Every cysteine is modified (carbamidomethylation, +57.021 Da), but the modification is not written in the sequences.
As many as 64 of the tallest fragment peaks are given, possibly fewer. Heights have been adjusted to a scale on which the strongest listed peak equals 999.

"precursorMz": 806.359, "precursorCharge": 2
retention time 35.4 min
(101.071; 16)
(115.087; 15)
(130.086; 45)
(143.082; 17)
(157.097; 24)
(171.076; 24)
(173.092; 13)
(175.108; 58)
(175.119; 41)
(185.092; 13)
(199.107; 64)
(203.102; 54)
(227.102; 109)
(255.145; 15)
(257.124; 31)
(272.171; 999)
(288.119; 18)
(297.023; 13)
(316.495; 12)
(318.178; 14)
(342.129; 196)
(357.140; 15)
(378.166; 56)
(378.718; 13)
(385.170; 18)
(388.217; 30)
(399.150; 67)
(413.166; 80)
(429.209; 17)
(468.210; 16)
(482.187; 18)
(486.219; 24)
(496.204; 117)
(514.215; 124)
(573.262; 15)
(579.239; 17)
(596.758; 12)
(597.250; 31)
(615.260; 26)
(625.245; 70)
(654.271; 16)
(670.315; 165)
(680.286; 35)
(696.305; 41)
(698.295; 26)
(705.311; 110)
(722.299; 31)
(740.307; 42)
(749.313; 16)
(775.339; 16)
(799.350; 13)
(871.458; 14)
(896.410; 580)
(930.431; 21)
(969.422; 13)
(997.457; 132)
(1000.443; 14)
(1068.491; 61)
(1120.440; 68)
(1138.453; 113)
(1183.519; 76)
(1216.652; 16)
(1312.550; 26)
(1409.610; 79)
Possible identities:
- TTPEDATPEPGEDPR, probability 99%
Explained intensity: 80%
Backbone bonds with an ion: 10 of 14
From protein: Guanine nucleotide-binding protein G(s) subunit alpha isoforms short (GNAS, P63092)
Protein's organism: Homo sapiens
Measured neutral mass: 1610.703 Da
Peptide ends: one end was not made by the enzyme
Ion assignments: 173.09 (internal AT), 175.11 (a2), 175.12 (y1), 185.09 (b2-H2O), 199.11 (internal TP), 203.10 (b2), 227.10 (internal PE), 255.15 (y2-NH3), 272.17 (y2), 288.12 (internal DAT), 342.13 (internal PED), 385.17 (internal DATP), 399.15 (internal PGED), 413.17 (internal PEDA), 496.20 (internal PGEDP), 514.22 (internal PEDAT), 573.26 (y5), 597.25 (b6-H2O), 615.26 (b6), 625.25 (internal PEPGED), 670.32 (y6), 696.31 (y13-H2O(2+)), 698.30 (b7-H2O), 705.31 (y13(2+)), 799.35 (y7), 896.41 (y8), 997.46 (y9), 1068.49 (y10), 1183.52 (y11), 1409.61 (y13)

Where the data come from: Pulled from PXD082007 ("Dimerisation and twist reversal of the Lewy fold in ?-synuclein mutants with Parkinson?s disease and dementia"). Sample from Homo sapiens. Conditions of this sample: material: brain; extract: sarkosyl-insoluble fraction; clinical group: Parkinson's disease; method: label-free LC-MS/MS, Q Exactive Plus. Digestion: trypsin. Method used for fragmentation: HCD.